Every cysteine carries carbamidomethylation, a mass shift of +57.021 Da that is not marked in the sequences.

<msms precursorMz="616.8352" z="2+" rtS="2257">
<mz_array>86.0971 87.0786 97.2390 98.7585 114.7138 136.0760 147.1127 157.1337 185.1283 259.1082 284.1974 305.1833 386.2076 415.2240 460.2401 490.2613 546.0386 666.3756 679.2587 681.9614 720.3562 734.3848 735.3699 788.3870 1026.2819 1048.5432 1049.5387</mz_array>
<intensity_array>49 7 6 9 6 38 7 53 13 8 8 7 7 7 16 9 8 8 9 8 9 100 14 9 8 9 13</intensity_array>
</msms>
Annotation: y1 +K = 147.1127; y3 +AS = 305.1833; y5 +GQ = 490.2613; y7 +PF = 734.3848; y11 = 1048.5432; b2 +AL = 185.1283; a2 = 157.1337; imm L/I = 86.0971
Best match: ALGGTVPFGQASK, 0.90
PTMs: none | Molecular formula: C55H89N15O17 | Calculated mass: 1231.6561 Da | Precursor error: -0.2 ppm | Cleavages seen: 5 of 12 | Source protein: Phycobilisome 32.1 kDa linker polypeptide, phycocyanin-associated, rod 1 (cpcC1, P73203) | Species: Synechocystis sp. | Measured neutral mass: 1231.656 Da

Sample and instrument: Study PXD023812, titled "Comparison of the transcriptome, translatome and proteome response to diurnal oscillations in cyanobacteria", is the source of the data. Sampled organism(s): Synechocystis sp. PCC 6803 substr. GT-I. Sample details: strain: PCC 6803 substrain GT-I; material: cells; medium: BG-11; setting: turbidostat photobioreactor, artificial day-night light regime, 7% CO2. Enzymatic digestion was performed using trypsin. Spectra were acquired by HCD fragmentation; the instrument was Q Exactive HF.